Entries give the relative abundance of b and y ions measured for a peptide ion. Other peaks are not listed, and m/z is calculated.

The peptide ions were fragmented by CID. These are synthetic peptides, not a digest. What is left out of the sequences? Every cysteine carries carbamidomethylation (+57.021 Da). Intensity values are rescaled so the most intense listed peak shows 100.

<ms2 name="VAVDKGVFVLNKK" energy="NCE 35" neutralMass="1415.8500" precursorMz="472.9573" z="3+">
<mz>147.113 171.113 301.205 374.739 385.208 389.251 408.734 424.274 452.784 502.335 516.832 570.325 571.832 574.345 601.403 623.880 635.880 659.398 669.393 748.472 816.461 904.561 915.530</mz>
<I>2 5 2 6 1 3 3 3 5 10 8 4 9 17 6 100 4 25 5 3 4 1 1</I>
<ion>"y1+" "b2+" "y5++" "y6++" "b4+" "y3+" "b8++" "y7++" "y8++" "y4+" "y9++" "b6+" "b11++" "y10++" "y5+" "y11++" "b12++" "y12++" "b7+" "y6+" "b8+" "y8+" "b9+"</ion>
</ms2>

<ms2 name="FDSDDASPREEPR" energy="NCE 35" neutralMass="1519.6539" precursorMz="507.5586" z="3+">
<mz>263.103 272.172 350.135 392.209 435.725 465.162 471.244 496.209 528.757 580.189 586.271 625.252 629.787 687.300</mz>
<I>15 10 2 2 4 1 17 4 12 2 8 5 100 24</I>
<ion>"b2+" "y2+" "b3+" "y6++" "y7++" "b4+" "y8++" "b9++" "y9++" "b5+" "y10++" "b11++" "y11++" "y12++"</ion>
</ms2>

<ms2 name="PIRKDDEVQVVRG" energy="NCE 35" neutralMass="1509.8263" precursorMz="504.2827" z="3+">
<mz>211.144 232.140 279.672 305.687 329.206 331.209 363.201 367.245 393.727 427.722 430.277 451.241 477.256 495.340 541.285 558.336 572.801 590.820 610.367 640.354 650.852 657.404 707.394 718.404 725.394 786.447 854.437 901.474 953.505</mz>
<I>4 7 3 7 4 24 45 3 2 32 72 5 76 18 43 100 1 20 5 6 5 15 9 2 11 12 8 2 6</I>
<ion>"b2+" "y2+" "y5++" "b5++" "y6++" "y3+" "b6++" "b3+" "y7++" "b7++" "y4+" "y8++" "b8++" "b4+" "b9++" "y5+" "y10++" "b10++" "b5+" "b11++" "y11++" "y6+" "y12++" "b12++" "b6+" "y7+" "b7+" "y8+" "b8+"</ion>
</ms2>

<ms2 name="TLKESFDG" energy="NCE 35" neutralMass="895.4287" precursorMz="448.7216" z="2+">
<mz>191.066 215.139 338.135 343.234 398.198 411.206 425.167 472.277 554.209 559.309 682.304 706.377 795.388 821.404</mz>
<I>13 33 4 2 1 100 2 2 4 5 89 22 2 2</I>
<ion>"y2+" "b2+" "y3+" "b3+" "y7++" "b7++" "y4+" "b4+" "y5+" "b5+" "y6+" "b6+" "y7+" "b7+"</ion>
</ms2>

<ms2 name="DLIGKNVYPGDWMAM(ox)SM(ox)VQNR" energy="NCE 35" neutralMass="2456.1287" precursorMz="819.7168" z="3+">
<mz>258.648 289.162 332.166 342.202 370.719 375.682 399.224 417.220 449.199 484.718 516.289 527.319 529.287 550.238 586.801 641.362 643.278 663.324 679.841 700.791 729.302 740.430 745.361 750.356 777.829 780.879 854.397 859.360 897.392 903.493 908.894 965.916 968.429 971.431 1000.546 1020.965 1029.963 1057.568 1058.474 1084.994 1099.469 1115.016 1142.016 1172.595 1285.549 1358.674 1489.714 1560.752</mz>
<I>1 12 2 3 3 1 7 26 2 11 27 4 3 7 2 15 10 12 17 4 5 22 17 29 100 20 17 29 18 75 3 6 33 21 2 45 3 2 13 27 12 5 10 8 4 3 7 1</I>
<ion>"y4++" "y2+" "y5++" "b3+" "b7++" "y6++" "b4+" "y3+" "y7++" "y8++" "y4+" "b5+" "b10++" "y9++" "b11++" "b6+" "y10++" "y5+" "b12++" "y11++" "y12++" "b7+" "b13++" "y6+" "y13++" "b14++" "b15++" "y14++" "y7+" "b8+" "y15++" "y16++" "y8+" "b17++" "b9+" "b18++" "y17++" "b10+" "y18++" "b19++" "y9+" "y19++" "b20++" "b11+" "y10+" "b12+" "b13+" "b14+"</ion>
</ms2>

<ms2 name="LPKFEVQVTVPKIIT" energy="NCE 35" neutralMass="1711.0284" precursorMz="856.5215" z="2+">
<mz>339.239 474.329 486.307 571.381 615.350 670.450 683.908 714.419 740.450 751.453 771.497 796.992 799.979 842.477 870.566 941.545 998.624 1042.593 1097.693 1141.662 1226.735 1238.714 1366.809 1373.804 1479.893 1501.899</mz>
<I>12 2 3 48 5 9 9 11 39 16 10 100 9 5 3 22 6 15 8 92 4 1 2 7 1 2</I>
<ion>"b3+" "y4+" "b4+" "y5+" "b5+" "y6+" "b12++" "b6+" "b13++" "y13++" "y7+" "b14++" "y14++" "b7+" "y8+" "b8+" "y9+" "b9+" "y10+" "b10+" "y11+" "b11+" "b12+" "y12+" "b13+" "y13+"</ion>
</ms2>

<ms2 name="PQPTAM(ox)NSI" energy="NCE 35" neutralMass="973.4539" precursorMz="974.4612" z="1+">
<mz>424.219 480.212 495.256 551.249 642.292 749.350 756.334 843.367</mz>
<I>2 1 4 2 6 100 5 6</I>
<ion>"b4+" "y4+" "b5+" "y5+" "b6+" "y7+" "b7+" "b8+"</ion>
</ms2>

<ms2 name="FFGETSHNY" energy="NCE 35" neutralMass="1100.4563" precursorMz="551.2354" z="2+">
<mz>295.144 296.124 352.166 433.183 460.698 477.701 481.208 520.215 582.256 621.263 750.305 807.327 920.390 954.395</mz>
<I>27 5 3 3 6 5 7 9 2 18 5 100 3 5</I>
<ion>"b2+" "y2+" "b3+" "y3+" "b8++" "y8++" "b4+" "y4+" "b5+" "y5+" "y6+" "y7+" "b8+" "y8+"</ion>
</ms2>

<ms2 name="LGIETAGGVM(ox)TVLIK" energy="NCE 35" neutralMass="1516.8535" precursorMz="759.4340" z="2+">
<mz>260.197 284.197 373.281 413.239 438.765 472.349 514.287 553.318 573.397 585.324 617.839 642.346 674.381 699.367 702.892 720.432 798.436 819.501 876.522 933.544 945.471 1004.581 1046.519 1105.629 1145.587 1234.671 1258.671 1371.755</mz>
<I>3 2 16 7 3 8 4 1 7 16 5 5 4 2 3 17 6 8 30 100 3 36 3 34 14 10 9 11</I>
<ion>"y2+" "b3+" "y3+" "b4+" "y8++" "y4+" "b5+" "y11++" "y5+" "b6+" "y12++" "b7+" "y13++" "b8+" "y14++" "y6+" "b9+" "y7+" "y8+" "y9+" "b10+" "y10+" "b11+" "y11+" "b12+" "y12+" "b13+" "b14+"</ion>
</ms2>

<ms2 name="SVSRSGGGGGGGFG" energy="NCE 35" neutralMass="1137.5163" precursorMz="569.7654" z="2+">
<mz>187.108 223.108 274.140 280.129 337.151 394.172 401.694 430.241 433.199 451.194 458.715 476.715 508.215 517.273 526.249 532.249 574.294 622.258 631.316 688.337 709.290 745.359 802.380 859.402 865.391 916.423 952.423</mz>
<I>7 12 2 3 4 7 1 28 4 11 12 59 21 29 8 100 3 7 12 12 14 12 15 16 7 45 46</I>
<ion>"b2+" "y2+" "b3+" "y3+" "y4+" "y5+" "b10++" "b4+" "y11++" "y6+" "b12++" "y12++" "y7+" "b5+" "y13++" "b13++" "b6+" "y9+" "b7+" "b8+" "y10+" "b9+" "b10+" "b11+" "y11+" "b12+" "y12+"</ion>
</ms2>

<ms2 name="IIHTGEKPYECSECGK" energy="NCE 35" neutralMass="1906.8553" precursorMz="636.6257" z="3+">
<mz>364.165 465.282 565.218 580.240 629.266 722.298 740.270 772.856 779.441 841.351 869.313 1129.429</mz>
<I>22 9 19 6 3 47 9 100 3 75 6 9</I>
<ion>"y3+" "b4+" "y9++" "y5+" "y10++" "y12++" "y6+" "b13++" "b7+" "y14++" "y7+" "y9+"</ion>
</ms2>

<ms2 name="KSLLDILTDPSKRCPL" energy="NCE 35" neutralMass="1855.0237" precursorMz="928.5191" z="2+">
<mz>389.185 442.302 545.286 557.329 650.358 670.413 673.381 707.872 734.430 760.413 764.414 783.497 814.445 820.956 857.466 862.972 864.472 884.545 972.493 999.572 1073.541 1186.625 1299.709 1311.752 1414.736 1467.853</mz>
<I>1 2 3 8 3 6 2 2 1 1 2 7 7 6 100 11 15 8 7 43 12 12 13 2 4 1</I>
<ion>"y3+" "b4+" "y4+" "b5+" "y11++" "b6+" "y5+" "y12++" "b13++" "y6+" "y13++" "b7+" "b14++" "y14++" "y7+" "b15++" "y15++" "b8+" "y8+" "b9+" "y9+" "y10+" "y11+" "b12+" "y12+" "b13+"</ion>
</ms2>

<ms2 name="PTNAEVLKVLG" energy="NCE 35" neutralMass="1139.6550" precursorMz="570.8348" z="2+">
<mz>189.123 199.108 288.192 313.151 314.723 379.245 384.188 416.287 427.243 471.785 476.777 513.230 522.308 529.371 533.319 612.299 628.439 725.383 757.482 828.519 853.478 952.546</mz>
<I>11 1 4 3 1 2 6 19 12 5 62 12 13 18 100 17 9 28 23 11 18 86</I>
<ion>"y2+" "b2+" "y3+" "b3+" "y6++" "y7++" "b4+" "y4+" "b8++" "y9++" "b9++" "b5+" "y10++" "y5+" "b10++" "b6+" "y6+" "b7+" "y7+" "y8+" "b8+" "b9+"</ion>
</ms2>